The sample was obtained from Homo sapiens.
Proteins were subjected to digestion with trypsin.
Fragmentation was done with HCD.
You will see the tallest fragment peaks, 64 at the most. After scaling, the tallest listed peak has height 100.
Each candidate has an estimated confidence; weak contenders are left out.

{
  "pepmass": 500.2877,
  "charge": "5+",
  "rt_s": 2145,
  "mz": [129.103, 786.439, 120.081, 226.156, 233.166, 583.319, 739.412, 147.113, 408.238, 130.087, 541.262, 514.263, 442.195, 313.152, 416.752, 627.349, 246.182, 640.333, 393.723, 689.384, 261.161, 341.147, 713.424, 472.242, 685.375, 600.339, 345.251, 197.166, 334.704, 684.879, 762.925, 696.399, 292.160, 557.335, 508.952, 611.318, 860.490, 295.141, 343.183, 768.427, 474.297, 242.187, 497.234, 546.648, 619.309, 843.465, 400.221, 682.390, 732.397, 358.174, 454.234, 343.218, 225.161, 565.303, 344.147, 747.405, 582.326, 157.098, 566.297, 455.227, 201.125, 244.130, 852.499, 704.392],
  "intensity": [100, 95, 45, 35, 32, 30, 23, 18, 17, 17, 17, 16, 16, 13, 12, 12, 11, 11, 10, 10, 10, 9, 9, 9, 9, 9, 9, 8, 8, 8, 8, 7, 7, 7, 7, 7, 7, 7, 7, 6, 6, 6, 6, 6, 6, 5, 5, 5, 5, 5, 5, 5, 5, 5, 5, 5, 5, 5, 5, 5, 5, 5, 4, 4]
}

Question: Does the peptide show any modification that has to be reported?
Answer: Nope.

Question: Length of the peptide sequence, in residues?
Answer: Length: 22 residues.

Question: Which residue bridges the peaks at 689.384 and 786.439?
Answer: The spacing comes out at 97.055. That corresponds to proline (P), residue mass 97.053.

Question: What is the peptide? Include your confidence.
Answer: KLKDDLFLGVKDNPKPSQEVVK
Estimated probability: 0.99

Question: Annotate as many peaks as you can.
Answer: 120.081 -> imm F, 129.103 -> y1-H2O, 130.087 -> y1-NH3, 147.113 -> y1, 157.098 -> int(GV), 225.161 -> b2-NH3, 226.156 -> int(PK), 233.166 -> int(LF-CO), 242.187 -> b2, 244.130 -> int(KD), 246.182 -> y2, 261.161 -> int(LF), 292.160 -> b5-NH3^2+, 295.141 -> int(PSQ-H2O), 313.152 -> int(PSQ), 344.147 -> int(DDL), 345.251 -> y3, 358.174 -> int(KDN), 393.723 -> y7^2+, 400.221 -> int(GVKD), 442.195 -> int(PSQE), 455.227 -> int(KDNP), 472.242 -> int(LKDD), 474.297 -> y4, 508.952 -> y14^3+, 541.262 -> int(PSQEV), 546.648 -> y15^3+, 582.326 -> b5-H2O, 600.339 -> b5, 640.333 -> int(PSQEVV), 684.879 -> y12^2+, 685.375 -> y12^2+ iso1, 689.384 -> y6, 696.399 -> b6-NH3, 713.424 -> b6, 762.925 -> y14^2+, 768.427 -> y7-H2O, 786.439 -> y7, 843.465 -> b7-NH3, 860.490 -> b7

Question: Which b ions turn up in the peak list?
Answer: b2, b5, b6 and b7.

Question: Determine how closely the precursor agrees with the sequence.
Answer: Referenced to the computed m/z of 500.2863, the error is +2.8 ppm.